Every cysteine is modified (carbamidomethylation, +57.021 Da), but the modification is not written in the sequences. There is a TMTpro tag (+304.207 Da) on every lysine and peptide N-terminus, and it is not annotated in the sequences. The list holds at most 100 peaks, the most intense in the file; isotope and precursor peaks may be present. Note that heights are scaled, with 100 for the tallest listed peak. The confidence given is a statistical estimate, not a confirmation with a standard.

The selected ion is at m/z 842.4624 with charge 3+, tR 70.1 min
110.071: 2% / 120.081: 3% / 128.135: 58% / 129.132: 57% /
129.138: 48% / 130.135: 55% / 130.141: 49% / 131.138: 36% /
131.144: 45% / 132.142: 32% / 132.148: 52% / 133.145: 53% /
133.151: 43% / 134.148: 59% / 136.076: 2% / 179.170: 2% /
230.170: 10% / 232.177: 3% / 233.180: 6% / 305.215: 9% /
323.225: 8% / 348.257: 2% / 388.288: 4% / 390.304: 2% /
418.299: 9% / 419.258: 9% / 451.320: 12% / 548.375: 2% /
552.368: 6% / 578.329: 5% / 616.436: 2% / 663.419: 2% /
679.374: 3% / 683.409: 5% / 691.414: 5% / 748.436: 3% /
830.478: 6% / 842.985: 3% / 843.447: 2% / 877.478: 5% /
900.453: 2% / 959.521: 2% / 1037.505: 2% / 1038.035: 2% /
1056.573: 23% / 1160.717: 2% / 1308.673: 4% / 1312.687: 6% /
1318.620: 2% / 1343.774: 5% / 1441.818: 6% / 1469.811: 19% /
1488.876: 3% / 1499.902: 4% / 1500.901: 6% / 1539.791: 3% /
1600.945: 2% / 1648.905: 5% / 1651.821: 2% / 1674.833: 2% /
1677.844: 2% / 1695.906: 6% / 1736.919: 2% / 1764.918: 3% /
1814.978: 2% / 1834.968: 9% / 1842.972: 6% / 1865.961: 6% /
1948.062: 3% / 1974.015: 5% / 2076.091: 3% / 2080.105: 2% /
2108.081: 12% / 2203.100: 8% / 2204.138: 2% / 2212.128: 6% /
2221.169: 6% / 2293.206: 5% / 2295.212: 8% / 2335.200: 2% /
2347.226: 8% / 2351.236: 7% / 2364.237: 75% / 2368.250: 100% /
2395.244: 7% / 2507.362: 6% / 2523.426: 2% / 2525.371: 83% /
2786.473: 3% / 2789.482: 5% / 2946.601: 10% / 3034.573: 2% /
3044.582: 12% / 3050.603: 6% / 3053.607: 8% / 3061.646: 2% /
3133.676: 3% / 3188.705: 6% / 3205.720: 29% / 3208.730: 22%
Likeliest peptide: LCIGECKPEFMTK
How sure: 99%
Mods: only the fixed ones
Precursor mass error: -0.8 ppm
Share of listed intensity explained: 64%
Backbone bonds with an ion: 12 of 12
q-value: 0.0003
Source protein: Plexin-A2 (Plxna2, D3ZWP6)
Position in protein: 932-944
Species: Rattus norvegicus
Precursor neutral mass: 2524.365 Da
Stretches of unproven order: none
Explained peaks: Imm-F (120.081); reporter ion (128.135); reporter ion (129.132); reporter ion (129.138); reporter ion (130.135); reporter ion (130.141); reporter ion (131.138); reporter ion (131.144); reporter ion (132.142); reporter ion (132.148); reporter ion (133.145); reporter ion (133.151); reporter ion (134.148); intact tag (305.215); a1 (390.304); b1 (418.299); y1 (451.320); y2 (552.368); b2 (578.329); a3 (663.419); y3 (683.409); b3 (691.414); b4 (748.436); y4 (830.478); b5 (877.478); y5 (959.521); b6 (1037.505); b12²⁺ (1038.035); y6 (1056.573); a7 (1441.818); b7 (1469.811); y7 (1488.876); y8 (1648.905); b9 (1695.906); a10 (1814.978); y10 (1834.968); b10 (1842.972); y11 (1948.062); b11 (1974.015); y12 (2108.081); precursor (2525.371)

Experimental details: The sample material stems from Rattus norvegicus. Experimental condition: material: hippocampus; time: aged (70 weeks old at start); tmt mix: ethanol gavage and water gavage rats; fraction: 13. Proteolytic enzyme: trypsin. Which instrument? Q Exactive HF.